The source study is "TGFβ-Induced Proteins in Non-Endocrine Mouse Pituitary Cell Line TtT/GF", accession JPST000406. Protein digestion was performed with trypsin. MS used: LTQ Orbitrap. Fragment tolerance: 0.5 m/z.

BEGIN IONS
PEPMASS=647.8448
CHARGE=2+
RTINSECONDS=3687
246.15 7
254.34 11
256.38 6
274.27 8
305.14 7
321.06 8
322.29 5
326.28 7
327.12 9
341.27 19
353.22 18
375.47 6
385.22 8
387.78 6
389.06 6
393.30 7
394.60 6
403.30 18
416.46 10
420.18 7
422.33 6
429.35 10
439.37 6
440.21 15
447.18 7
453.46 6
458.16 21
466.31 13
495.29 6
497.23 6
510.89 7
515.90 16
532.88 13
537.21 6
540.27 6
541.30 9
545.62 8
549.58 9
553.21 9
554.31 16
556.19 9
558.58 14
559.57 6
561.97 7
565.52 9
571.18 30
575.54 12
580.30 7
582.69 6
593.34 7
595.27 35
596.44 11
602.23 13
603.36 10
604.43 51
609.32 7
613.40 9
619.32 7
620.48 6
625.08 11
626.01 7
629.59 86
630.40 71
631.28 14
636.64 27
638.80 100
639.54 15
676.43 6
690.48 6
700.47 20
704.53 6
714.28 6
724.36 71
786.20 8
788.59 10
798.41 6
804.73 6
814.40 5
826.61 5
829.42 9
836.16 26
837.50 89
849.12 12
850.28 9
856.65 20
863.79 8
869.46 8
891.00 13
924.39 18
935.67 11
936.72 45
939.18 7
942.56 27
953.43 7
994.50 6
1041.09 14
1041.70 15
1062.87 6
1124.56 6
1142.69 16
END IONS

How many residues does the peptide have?
Peptide length = 12 residues.

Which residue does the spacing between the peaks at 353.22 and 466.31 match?
Subtraction gives 113.09, which matches the residue mass of leucine or isoleucine (L/I) (113.08).

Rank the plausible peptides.
1. GDGEVLEEIVTK[+6.0201] | 0.99

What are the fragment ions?
254.34 = y2 | 353.22 = y3 | 440.21 = b5-H2O | 458.16 = b5 | 466.31 = y4 | 571.18 = b6 | 595.27 = y5 | 596.44 = y5 13C | 638.80 = prec-H2O++ | 700.47 = b7 | 724.36 = y6 | 829.42 = b8 | 837.50 = y7 | 924.39 = b9-H2O | 936.72 = y8 | 942.56 = b9 | 1041.70 = b10 | 1124.56 = b11-H2O | 1142.69 = b11

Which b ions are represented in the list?
b5, b6, b7, b8, b9, b10 and b11.

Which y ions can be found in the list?
y2, y3, y4, y5, y6, y7 and y8.

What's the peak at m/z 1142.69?
You are looking at b11 at m/z 1142.69, which corresponds to the first 11 residues (GDGEVLEEIVT), charge 1+.

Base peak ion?
Assignment for m/z 638.80: prec-H2O++, i.e. the whole peptide after loss of water.